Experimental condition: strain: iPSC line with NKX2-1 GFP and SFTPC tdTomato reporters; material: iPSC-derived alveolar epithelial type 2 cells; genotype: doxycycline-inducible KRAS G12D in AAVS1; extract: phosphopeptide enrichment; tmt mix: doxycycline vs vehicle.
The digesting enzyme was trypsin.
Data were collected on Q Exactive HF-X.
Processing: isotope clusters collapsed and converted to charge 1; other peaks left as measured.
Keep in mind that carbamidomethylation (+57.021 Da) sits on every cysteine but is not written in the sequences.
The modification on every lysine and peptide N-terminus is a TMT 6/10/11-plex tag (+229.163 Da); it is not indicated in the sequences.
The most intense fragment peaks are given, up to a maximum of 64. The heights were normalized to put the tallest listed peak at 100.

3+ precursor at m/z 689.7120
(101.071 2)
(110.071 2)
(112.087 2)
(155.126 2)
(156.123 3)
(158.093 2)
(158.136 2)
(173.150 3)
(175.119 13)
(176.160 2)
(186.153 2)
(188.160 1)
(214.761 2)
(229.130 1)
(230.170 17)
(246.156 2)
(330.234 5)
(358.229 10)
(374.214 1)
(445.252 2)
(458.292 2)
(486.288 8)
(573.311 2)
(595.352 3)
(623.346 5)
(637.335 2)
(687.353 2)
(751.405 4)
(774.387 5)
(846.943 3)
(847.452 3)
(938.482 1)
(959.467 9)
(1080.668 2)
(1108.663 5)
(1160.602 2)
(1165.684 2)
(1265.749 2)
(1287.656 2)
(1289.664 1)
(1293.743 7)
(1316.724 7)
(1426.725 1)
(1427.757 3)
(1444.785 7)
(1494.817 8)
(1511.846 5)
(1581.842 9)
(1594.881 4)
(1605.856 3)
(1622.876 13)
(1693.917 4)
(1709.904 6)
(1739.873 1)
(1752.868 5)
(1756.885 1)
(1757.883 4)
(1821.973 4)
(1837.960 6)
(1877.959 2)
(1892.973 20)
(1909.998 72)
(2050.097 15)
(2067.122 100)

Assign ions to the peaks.
mz,ion
101.071,Q immonium
110.071,H immonium
112.087,R-NH3 immonium
158.093,y_1-NH3
175.119,y_1
229.130,y_2-NH3
230.170,intact tag
246.156,y_2
330.234,a_1
358.229,b_1
374.214,y_3
445.252,y_4
458.292,a_2
486.288,b_2
573.311,y_5
595.352,a_3
623.346,b_3
687.353,y_6
751.405,b_4
774.387,y_7
846.943,y_13-NH3²⁺
959.467,y_9
1080.668,a_5
1108.663,b_5
1165.684,b_6
1265.749,a_7
1293.743,b_7
1316.724,y_10
1427.757,y_11-NH3
1444.785,y_11
1494.817,b_9
1581.842,y_12
1594.881,a_10
1605.856,b_10-NH3
1622.876,b_10
1693.917,b_11
1709.904,y_13
1821.973,b_12
2067.122,prec

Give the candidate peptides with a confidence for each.
QQHQKGQSNQAQAR 99%

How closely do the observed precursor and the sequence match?
The expected m/z is 689.7118, making the error +0.3 ppm.

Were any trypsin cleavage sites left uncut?
missed=1; after K5.

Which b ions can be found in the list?
b1, b2, b3, b4, b5, b6, b7, b9, b10, b11 and b12.